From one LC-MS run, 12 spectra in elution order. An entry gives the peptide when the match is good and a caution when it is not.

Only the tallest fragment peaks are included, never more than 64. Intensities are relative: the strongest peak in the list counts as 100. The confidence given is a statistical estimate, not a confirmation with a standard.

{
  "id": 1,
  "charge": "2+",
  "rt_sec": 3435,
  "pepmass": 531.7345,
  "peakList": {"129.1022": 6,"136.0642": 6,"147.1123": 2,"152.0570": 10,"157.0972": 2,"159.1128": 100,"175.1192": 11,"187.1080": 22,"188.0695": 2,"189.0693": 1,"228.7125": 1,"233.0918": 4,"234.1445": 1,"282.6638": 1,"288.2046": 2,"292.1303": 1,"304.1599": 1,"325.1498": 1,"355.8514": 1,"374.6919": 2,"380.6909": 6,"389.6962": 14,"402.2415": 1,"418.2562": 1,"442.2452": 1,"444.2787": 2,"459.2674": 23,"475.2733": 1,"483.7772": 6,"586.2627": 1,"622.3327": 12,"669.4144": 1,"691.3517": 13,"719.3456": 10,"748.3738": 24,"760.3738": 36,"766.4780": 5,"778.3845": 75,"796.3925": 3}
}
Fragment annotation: 159.1128 [a(2)]; 175.1192 [y(1)]; 187.1080 [b(2)]; 288.2046 [y(2)]; 389.6962 [y(7)-H3PO4++]; 402.2415 [y(3)]; 442.2452 [y(4)-NH3]; 459.2674 [y(4)]; 622.3327 [y(5)]; 691.3517 [y(6)-H3PO4]; 778.3845 [y(7)-H3PO4]
Sequence: SVSS[+79.9663]YGNIR
Match probability: 95%
Mods: phosphorylation on S4
Calculated mass: 1061.4543 Da
Backbone bonds with an ion: 6 of 8
Organism: Homo sapiens
Measured neutral mass: 1061.454 Da

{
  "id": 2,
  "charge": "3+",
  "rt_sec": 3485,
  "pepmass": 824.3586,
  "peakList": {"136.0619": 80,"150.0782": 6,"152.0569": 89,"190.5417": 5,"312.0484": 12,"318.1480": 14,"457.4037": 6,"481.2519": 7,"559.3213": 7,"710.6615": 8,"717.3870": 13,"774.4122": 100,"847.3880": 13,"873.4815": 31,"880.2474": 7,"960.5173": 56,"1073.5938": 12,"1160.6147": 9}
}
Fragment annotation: 559.3213 [y(5)]; 717.3870 [y(7)]; 774.4122 [y(8)]; 873.4815 [y(9)]; 960.5173 [y(10)]; 1073.5938 [y(11)]; 1160.6147 [y(12)]
Sequence: KRTSS[+79.9663]TC[+57.0215]S[+79.9663]NESLSVGGTSVTPR
Match probability: 10%
Could also be: KRTS[+79.9663]STC[+57.0215]S[+79.9663]NESLSVGGTSVTPR, 10%; KRTS[+79.9663]S[+79.9663]TC[+57.0215]SNESLSVGGTSVTPR, 10%; KRTSST[+79.9663]C[+57.0215]S[+79.9663]NESLSVGGTSVTPR, 5%
Positional isomers that this scan does not fully resolve.
Measured neutral mass: 2470.054 Da

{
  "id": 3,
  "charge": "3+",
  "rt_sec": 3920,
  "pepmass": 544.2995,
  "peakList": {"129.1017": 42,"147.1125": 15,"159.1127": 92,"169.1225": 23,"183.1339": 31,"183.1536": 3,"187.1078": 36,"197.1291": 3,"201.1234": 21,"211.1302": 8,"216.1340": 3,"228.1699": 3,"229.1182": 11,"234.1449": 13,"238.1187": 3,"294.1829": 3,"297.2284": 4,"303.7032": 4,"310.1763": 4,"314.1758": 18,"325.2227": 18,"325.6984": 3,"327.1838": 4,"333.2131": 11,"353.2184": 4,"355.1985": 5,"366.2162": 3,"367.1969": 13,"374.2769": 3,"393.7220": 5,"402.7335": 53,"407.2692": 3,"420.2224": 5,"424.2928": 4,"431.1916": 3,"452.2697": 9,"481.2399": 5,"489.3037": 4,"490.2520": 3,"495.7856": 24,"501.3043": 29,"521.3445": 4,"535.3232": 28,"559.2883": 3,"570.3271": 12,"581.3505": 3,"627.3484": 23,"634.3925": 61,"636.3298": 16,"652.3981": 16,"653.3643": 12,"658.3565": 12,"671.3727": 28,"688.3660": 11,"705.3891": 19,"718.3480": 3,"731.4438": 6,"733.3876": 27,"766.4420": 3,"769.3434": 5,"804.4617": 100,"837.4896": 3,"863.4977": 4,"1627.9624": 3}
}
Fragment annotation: 129.1017 [y(1)-H2O]; 147.1125 [y(1)]; 201.1234 [a(2)]; 216.1340 [y(2)-H2O]; 229.1182 [b(2)]; 234.1449 [y(2)]; 294.1829 [int(PVP)]; 310.1763 [b(3)-H2O]; 325.2227 [int(VKP)]; 333.2131 [y(3)]; 355.1985 [int(PAVS)]; 424.2928 [int(VVKP)]; 481.2399 [y(9)-H2O++]; 490.2520 [y(9)++]; 501.3043 [y(5)]; 535.3232 [b(5)-H2O]; 570.3271 [y(6)-H3PO4]; 634.3925 [b(6)-H2O]; 652.3981 [b(6)]; 671.3727 [y(7)-H3PO4]; 731.4438 [b(7)-H2O]; 769.3434 [y(7)]
Sequence: EVVKPVPITS[+79.9663]PAVSK
Match probability: 90%
Could also be: EVVKPVPIT[+79.9663]SPAVSK, 5%
Positional isomers that this scan does not fully resolve.
Mods: phosphorylation on S10
Calculated mass: 1629.8743 Da
Backbone bonds with an ion: 7 of 14
Organism: Homo sapiens
Measured neutral mass: 1629.877 Da

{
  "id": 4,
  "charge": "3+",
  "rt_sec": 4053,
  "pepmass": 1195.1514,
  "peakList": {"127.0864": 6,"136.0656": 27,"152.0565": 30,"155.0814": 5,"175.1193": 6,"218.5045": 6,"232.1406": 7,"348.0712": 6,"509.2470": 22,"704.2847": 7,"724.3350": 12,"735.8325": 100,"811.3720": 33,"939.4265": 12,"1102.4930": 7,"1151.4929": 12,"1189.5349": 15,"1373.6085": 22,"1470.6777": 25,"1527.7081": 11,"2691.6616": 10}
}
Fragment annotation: 127.0864 [int(PG-CO)]; 155.0814 [int(PG)]; 175.1193 [y(1)]; 232.1406 [y(2)]; 509.2470 [y(5)]; 724.3350 [y(7)]; 735.8325 [y(14)++]; 811.3720 [y(8)]; 939.4265 [y(9)]; 1102.4930 [y(10)]; 1189.5349 [y(11)]; 1373.6085 [y(13)]; 1470.6777 [y(14)]
Sequence: QGGYSQSNYNS[+79.9663]PGSGQNYSGPPSSYQSSQGGYGR
Match probability: 45%
Could also be: QGGYS[+79.9663]QSNYNSPGSGQNYSGPPSSYQSSQGGYGR, 10%; QGGYSQSNYNSPGS[+79.9663]GQNYSGPPSSYQSSQGGYGR, 10%; QGGYSQS[+79.9663]NYNSPGSGQNYSGPPSSYQSSQGGYGR, 10%
Positional isomers that this scan does not fully resolve.
Measured neutral mass: 3582.432 Da

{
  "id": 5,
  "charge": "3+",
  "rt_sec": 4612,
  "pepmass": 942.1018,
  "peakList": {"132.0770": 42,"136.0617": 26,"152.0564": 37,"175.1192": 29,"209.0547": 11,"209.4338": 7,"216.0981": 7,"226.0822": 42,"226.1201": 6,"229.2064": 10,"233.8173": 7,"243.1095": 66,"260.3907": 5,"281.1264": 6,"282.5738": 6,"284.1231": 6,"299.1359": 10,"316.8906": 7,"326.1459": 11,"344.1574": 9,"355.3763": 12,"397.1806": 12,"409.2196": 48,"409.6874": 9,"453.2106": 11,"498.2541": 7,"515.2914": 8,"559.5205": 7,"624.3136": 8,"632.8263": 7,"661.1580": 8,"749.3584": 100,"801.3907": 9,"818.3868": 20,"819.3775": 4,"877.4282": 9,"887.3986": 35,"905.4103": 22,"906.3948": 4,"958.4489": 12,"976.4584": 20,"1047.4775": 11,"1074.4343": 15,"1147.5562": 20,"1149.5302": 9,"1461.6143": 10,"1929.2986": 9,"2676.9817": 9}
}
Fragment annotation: 175.1192 [y(1)]; 216.0981 [int(SQ)]; 226.0822 [b(2)-NH3]; 226.1201 [int(PQ)]; 243.1095 [b(2)]; 326.1459 [b(3)-H2O]; 344.1574 [b(3)]; 397.1806 [b(4)-H2O]; 409.2196 [y(3)]; 453.2106 [y(8)-H3PO4++]; 624.3136 [b(12)-NH3++]; 632.8263 [b(12)++]; 749.3584 [y(6)]; 818.3868 [y(7)-H3PO4]; 905.4103 [y(8)-H3PO4]; 976.4584 [y(9)-H3PO4]; 1047.4775 [y(10)-H3PO4]; 1074.4343 [y(9)]; 1461.6143 [y(13)]
Sequence: NQTALDALHAQTVSQTAASS[+79.9663]PQDAYR
Match probability: 90%
Mods: phosphorylation on S20
Calculated mass: 2823.2825 Da
Backbone bonds with an ion: 8 of 25
Organism: Homo sapiens
Measured neutral mass: 2823.284 Da

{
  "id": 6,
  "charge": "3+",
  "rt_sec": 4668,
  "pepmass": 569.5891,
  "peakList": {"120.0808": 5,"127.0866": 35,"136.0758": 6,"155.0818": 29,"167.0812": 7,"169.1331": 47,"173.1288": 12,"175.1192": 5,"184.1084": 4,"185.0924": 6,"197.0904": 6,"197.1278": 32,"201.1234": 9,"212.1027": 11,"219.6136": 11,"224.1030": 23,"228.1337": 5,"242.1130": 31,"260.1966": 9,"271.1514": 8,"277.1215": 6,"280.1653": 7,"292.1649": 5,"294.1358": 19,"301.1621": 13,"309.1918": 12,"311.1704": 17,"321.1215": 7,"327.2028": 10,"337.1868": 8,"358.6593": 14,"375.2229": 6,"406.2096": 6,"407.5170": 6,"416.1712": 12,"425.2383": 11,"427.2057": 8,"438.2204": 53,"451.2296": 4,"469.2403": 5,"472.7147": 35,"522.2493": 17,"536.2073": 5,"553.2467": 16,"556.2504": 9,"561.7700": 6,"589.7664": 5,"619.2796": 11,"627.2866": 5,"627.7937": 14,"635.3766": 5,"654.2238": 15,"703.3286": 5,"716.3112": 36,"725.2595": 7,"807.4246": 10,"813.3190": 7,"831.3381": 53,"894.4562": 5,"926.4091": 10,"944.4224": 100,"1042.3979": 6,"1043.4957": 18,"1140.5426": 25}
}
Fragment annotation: 127.0866 [a(2)]; 136.0758 [immonium Y]; 155.0818 [b(2)]; 167.0812 [int(PS-H2O)]; 169.1331 [int(PV-CO)]; 173.1288 [int(SL-CO)]; 175.1192 [y(1)]; 184.1084 [int(NP-CO)]; 185.0924 [int(PS)]; 197.1278 [int(PV)]; 201.1234 [int(SL)]; 212.1027 [int(NP)]; 219.6136 [y(4)-H3PO4++]; 224.1030 [b(3)-H2O]; 228.1337 [int(LN)]; 242.1130 [b(3)]; 301.1621 [y(3)-H3PO4]; 311.1704 [int(NPV)]; 337.1868 [b(4)-H2O]; 358.6593 [y(6)-H3PO4++]; 416.1712 [y(7)-H3PO4++]; 425.2383 [int(PVLD)]; 438.2204 [y(4)-H3PO4]; 451.2296 [b(5)-H2O]; 469.2403 [b(5)]; 472.7147 [y(8)-H3PO4++]; 522.2493 [y(9)-H3PO4++]; 553.2467 [y(5)-H3PO4]; 627.7937 [y(11)-H3PO4++]; 703.3286 [int(PVLDYD)]; 716.3112 [y(6)-H3PO4]; 831.3381 [y(7)-H3PO4]; 944.4224 [y(8)-H3PO4]; 1042.3979 [y(8)]; 1043.4957 [y(9)-H3PO4]; 1140.5426 [y(10)-H3PO4]
Sequence: GPSLNPVLDYDHGS[+79.9663]R
Match probability: 99%
Mods: phosphorylation on S14
Calculated mass: 1705.7461 Da
Backbone bonds with an ion: 5 of 14
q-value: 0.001
Organism: Homo sapiens
Measured neutral mass: 1705.745 Da

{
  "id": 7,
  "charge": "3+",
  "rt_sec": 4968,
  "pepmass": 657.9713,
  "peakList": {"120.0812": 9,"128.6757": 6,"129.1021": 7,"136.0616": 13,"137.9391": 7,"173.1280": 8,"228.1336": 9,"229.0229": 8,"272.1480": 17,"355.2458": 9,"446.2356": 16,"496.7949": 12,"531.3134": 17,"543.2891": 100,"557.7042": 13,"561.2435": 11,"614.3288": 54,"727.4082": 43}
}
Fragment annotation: 272.1480 [y(5)++]; 446.2356 [y(4)]; 543.2891 [y(5)]; 557.7042 [b(10)-H2O++]; 561.2435 [b(5)-H3PO4]; 614.3288 [y(6)]; 727.4082 [y(7)]
Sequence: S[+79.9663]PEHQPSAMSLLAPPSSR
Match probability: 80%
Measured neutral mass: 1970.892 Da

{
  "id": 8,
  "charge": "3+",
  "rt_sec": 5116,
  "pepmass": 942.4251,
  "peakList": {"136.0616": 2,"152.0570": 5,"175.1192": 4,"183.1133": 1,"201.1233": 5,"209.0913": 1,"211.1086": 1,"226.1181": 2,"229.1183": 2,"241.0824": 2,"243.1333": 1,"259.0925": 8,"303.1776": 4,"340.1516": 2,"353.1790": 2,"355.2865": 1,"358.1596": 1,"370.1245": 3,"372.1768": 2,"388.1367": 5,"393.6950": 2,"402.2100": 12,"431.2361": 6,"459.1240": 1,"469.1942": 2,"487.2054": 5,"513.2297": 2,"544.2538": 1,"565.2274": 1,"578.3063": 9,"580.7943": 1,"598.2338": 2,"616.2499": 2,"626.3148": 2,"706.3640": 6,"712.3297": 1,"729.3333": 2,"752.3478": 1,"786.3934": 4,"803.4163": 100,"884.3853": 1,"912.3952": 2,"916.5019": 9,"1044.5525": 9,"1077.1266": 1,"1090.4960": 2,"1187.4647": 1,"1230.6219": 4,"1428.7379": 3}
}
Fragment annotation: 175.1192 [y(1)]; 201.1233 [a(2)]; 211.1086 [b(2)-H2O]; 226.1181 [int(PQ)]; 229.1183 [b(2)]; 241.0824 [int(EE-H2O)]; 243.1333 [int(EL)]; 259.0925 [int(EE)]; 303.1776 [y(2)]; 340.1516 [b(3)-H2O]; 358.1596 [b(3)]; 370.1245 [int(EEE-H2O)]; 372.1768 [int(EEL)]; 388.1367 [int(EEE)]; 393.6950 [y(6)-NH3++]; 402.2100 [y(6)++]; 431.2361 [y(3)]; 469.1942 [b(4)-H2O]; 487.2054 [b(4)]; 513.2297 [int(PTGEQ)]; 578.3063 [y(4)]; 598.2338 [b(5)-H2O]; 616.2499 [b(5)]; 626.3148 [int(PTGEQI)]; 706.3640 [y(5)]; 729.3333 [b(6)]; 786.3934 [y(6)-NH3]; 803.4163 [y(6)]; 916.5019 [y(7)]; 1044.5525 [y(8)]; 1230.6219 [y(10)]; 1428.7379 [y(12)]
Sequence: EVEEELATSGGQS[+79.9663]PTGEQIPQFQQR
Match probability: 75%
Could also be: EVEEELATS[+79.9663]GGQSPTGEQIPQFQQR, 10%; EVEEELAT[+79.9663]SGGQSPTGEQIPQFQQR, 5%
Positional isomers that this scan does not fully resolve.
Organism: Homo sapiens
Measured neutral mass: 2824.253 Da

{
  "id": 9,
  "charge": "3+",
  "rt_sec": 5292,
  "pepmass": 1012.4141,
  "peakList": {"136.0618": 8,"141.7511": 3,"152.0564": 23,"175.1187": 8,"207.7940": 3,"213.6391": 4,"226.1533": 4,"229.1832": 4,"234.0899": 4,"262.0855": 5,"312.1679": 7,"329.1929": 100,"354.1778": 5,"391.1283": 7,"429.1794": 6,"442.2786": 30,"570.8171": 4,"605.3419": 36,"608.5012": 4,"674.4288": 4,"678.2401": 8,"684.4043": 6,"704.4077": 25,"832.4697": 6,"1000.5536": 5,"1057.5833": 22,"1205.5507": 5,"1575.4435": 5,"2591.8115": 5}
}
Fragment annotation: 175.1187 [y(1)]; 234.0899 [a(2)]; 262.0855 [b(2)]; 312.1679 [y(3)-NH3]; 329.1929 [y(3)]; 354.1778 [int(GPAQ)]; 391.1283 [b(3)]; 429.1794 [int(PMEA)]; 442.2786 [y(4)]; 605.3419 [y(5)]; 678.2401 [b(6)]; 704.4077 [y(6)]; 832.4697 [y(7)]; 1000.5536 [y(9)]; 1057.5833 [y(10)]
Sequence: TC[+57.0215]ETGEPMEAESGDTSS[+79.9663]EGPAQVYLPGR
Match probability: 25%
Could also be: TC[+57.0215]ETGEPMEAESGDTS[+79.9663]SEGPAQVYLPGR, 25%; TC[+57.0215]ETGEPMEAES[+79.9663]GDTSSEGPAQVYLPGR, 20%; TC[+57.0215]ETGEPMEAESGDT[+79.9663]SSEGPAQVYLPGR, 15%
Positional isomers that this scan does not fully resolve.
Organism: Homo sapiens
Measured neutral mass: 3034.220 Da

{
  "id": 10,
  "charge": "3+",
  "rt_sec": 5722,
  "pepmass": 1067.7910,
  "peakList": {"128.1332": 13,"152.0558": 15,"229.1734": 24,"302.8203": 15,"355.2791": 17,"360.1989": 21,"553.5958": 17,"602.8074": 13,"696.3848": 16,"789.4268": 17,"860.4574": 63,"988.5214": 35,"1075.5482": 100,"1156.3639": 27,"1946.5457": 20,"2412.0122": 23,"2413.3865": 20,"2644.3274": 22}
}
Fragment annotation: 360.1989 [y(3)]; 789.4268 [y(7)]; 860.4574 [y(8)]; 988.5214 [y(9)]; 1075.5482 [y(10)]; 1156.3639 [b(10)]
Sequence: SGEDES[+79.9663]QEDVLMDEAPSNLSQASTLQANR
Match probability: 30%
Could also be: S[+79.9663]GEDESQEDVLMDEAPSNLSQASTLQANR, 25%
Positional isomers that this scan does not fully resolve.
Measured neutral mass: 3200.351 Da

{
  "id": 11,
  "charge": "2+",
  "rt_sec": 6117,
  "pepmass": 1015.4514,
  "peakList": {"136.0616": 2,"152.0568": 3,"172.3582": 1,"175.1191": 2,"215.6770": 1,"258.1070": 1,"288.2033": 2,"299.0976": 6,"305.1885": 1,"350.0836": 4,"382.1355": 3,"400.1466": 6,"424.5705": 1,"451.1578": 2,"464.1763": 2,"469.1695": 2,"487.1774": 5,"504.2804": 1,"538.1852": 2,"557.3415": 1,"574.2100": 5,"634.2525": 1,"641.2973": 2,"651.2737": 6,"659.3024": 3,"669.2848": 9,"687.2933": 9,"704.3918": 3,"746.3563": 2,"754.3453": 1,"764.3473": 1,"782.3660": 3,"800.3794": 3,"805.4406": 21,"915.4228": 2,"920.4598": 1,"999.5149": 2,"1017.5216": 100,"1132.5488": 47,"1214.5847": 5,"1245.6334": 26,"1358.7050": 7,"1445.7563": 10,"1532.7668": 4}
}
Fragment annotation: 175.1191 [y(1)]; 288.2033 [y(2)]; 299.0976 [b(4)-H3PO4]; 400.1466 [b(5)-H3PO4]; 487.1774 [b(6)-H3PO4]; 504.2804 [y(4)]; 574.2100 [b(7)-H3PO4]; 687.2933 [b(8)-H3PO4]; 704.3918 [y(6)]; 800.3794 [b(9)-H3PO4]; 805.4406 [y(7)]; 920.4598 [y(8)]; 999.5149 [y(9)-H2O]; 1017.5216 [y(9)]; 1132.5488 [y(10)]; 1245.6334 [y(11)]; 1358.7050 [y(12)]; 1445.7563 [y(13)]; 1532.7668 [y(14)]
Sequence: GS[+79.9663]GDTSSLIDPDTSLSELR
Match probability: 70%
Could also be: GSGDT[+79.9663]SSLIDPDTSLSELR, 25%
Positional isomers that this scan does not fully resolve.
Organism: Homo sapiens
Measured neutral mass: 2028.888 Da

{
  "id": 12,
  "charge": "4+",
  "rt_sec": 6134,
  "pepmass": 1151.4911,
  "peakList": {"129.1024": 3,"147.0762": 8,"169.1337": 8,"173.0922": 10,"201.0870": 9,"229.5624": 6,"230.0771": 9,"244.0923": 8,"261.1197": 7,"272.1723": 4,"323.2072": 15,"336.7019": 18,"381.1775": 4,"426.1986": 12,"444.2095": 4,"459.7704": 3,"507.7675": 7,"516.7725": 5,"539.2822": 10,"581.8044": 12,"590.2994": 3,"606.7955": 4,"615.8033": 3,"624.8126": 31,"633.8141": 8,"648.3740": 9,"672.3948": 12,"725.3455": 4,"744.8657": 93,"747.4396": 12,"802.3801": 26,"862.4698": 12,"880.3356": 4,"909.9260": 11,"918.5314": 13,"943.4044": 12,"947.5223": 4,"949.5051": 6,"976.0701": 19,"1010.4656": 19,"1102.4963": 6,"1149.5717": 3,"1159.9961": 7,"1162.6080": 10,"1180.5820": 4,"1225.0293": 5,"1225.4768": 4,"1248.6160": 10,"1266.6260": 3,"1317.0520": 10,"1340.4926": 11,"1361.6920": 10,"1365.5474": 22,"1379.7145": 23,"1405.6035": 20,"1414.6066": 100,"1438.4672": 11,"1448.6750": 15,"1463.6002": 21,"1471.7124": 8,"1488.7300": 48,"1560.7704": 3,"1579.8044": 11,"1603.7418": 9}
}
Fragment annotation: 173.0922 [a(2)]; 201.0870 [b(2)]; 230.0771 [int(ND)]; 272.1723 [y(2)]; 323.2072 [int(PPK)]; 336.7019 [y(5)++]; 459.7704 [y(7)++]; 581.8044 [y(9)++]; 648.3740 [int(PPKPEV)]; 672.3948 [y(5)]; 725.3455 [b(14)-NH3++]; 744.8657 [y(12)++]; 802.3801 [y(13)++]; 918.5314 [y(7)]; 947.5223 [b(9)]; 1010.4656 [y(17)++]; 1149.5717 [b(11)]; 1159.9961 [y(20)-H3PO4++]; 1162.6080 [y(9)]; 1365.5474 [y(23)-H3PO4++]; 1463.6002 [y(25)-H3PO4++]; 1488.7300 [y(12)]; 1603.7418 [y(13)]
Sequence: AEPPKPEVVDSTESIPVS[+79.9663]DEDS[+79.9663]DAMVDDPNDEDFVPFRPR
Match probability: 85%
Mods: phosphorylation on S18 and phosphorylation on S22
Calculated mass: 4601.9347 Da
Backbone bonds with an ion: 10 of 39
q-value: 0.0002
Organism: Homo sapiens
Measured neutral mass: 4601.935 Da

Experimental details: The sample analysed here came from Homo sapiens. The study asks how bone marrow adipocytes change the signalling of acute lymphoblastic leukaemia cells. Nalm-6 cells were co-cultured with 3T3-L1 adipocytes or pre-adipocytes for 24 or 72 h, then profiled by label-free phosphoproteomics. There were two biological replicates per condition, each injected twice. Nalm-6 cells isolated from co-culture, lysed in urea buffer, reduced, alkylated and trypsin digested; desalted on Oasis HLB, phosphopeptides enriched with TiO2; nanoLC (EASY-Spray C18) Q Exactive Plus, data-dependent top-15 HCD. Conditions of this sample: strain: Nalm-6; material: leukaemia cells isolated from co-culture; health: acute lymphoblastic leukaemia; medium: RPMI 1640 with 10% FBS; extract: phosphopeptides (TiO2 enrichment). The proteins were cleaved with trypsin.